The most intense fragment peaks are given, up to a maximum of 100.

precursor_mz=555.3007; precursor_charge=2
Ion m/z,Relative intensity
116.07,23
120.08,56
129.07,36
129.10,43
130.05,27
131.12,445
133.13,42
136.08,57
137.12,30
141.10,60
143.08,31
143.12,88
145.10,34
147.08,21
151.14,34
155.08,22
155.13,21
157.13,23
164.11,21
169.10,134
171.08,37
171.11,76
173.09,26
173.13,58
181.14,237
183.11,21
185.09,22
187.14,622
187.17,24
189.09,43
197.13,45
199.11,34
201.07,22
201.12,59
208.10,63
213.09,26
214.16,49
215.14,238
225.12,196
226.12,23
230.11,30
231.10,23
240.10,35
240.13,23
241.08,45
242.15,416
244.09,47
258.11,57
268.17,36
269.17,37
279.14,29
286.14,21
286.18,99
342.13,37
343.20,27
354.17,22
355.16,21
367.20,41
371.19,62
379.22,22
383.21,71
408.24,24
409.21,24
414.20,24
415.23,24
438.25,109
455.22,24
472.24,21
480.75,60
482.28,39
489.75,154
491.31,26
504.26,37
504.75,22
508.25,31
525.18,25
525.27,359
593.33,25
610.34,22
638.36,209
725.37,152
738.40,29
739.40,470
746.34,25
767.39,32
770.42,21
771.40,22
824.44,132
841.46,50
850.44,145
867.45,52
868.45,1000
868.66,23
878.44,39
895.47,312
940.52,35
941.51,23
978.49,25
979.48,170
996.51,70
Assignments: 868.45 y8, 187.14 int TL-CO, 739.40 y7, 242.15 b2, 525.27 y5, 215.14 int TL, 181.14 y1, 638.36 y6, 225.12 b2-NH3, 979.48 y9-NH3, 489.75 y9-H2O^2+, 850.44 y8-H2O, 438.25 y4, 996.51 y9, 371.19 b3, 201.12 int LS, 173.13 int LS-CO, 258.11 int QE, 214.16 a2, 197.13 int TL-H2O, 367.20 y3, 240.10 int QE-H2O, 143.08 int AA, 508.25 y5-NH3, 230.11 int SAA, 279.14 y2-NH3, 213.09 int ET-H2O, 978.49 y9-H2O, 231.10 int ET, 472.24 b4, 183.11 int LS-H2O, 164.11 y1-NH3
Call: LQETLSAADR[Label:13C(6)] - secure
PTMs: a heavy SILAC label on R10 | Molecular formula: C39[13C]6H78N14O18 | Theoretical neutral mass: 1108.5820 Da | Backbone bonds with an ion: 8 of 9 | Protein match: DNA-dependent protein kinase catalytic subunit (PRKDC, P78527) | Location: 15-24 | Species: Homo sapiens | Order not fixed by the main ion series: A8-D9

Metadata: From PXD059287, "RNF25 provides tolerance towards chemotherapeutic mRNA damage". The sample under study is from Homo sapiens. Conditions of this sample: strain: HAP1; material: cells; dose: 5 µM; time: 4 hours; extract: diGly (ubiquitin remnant) peptide enrichment. Digestion protease: trypsin. Fragmentation was carried out by HCD, with Q Exactive Plus as the instrument.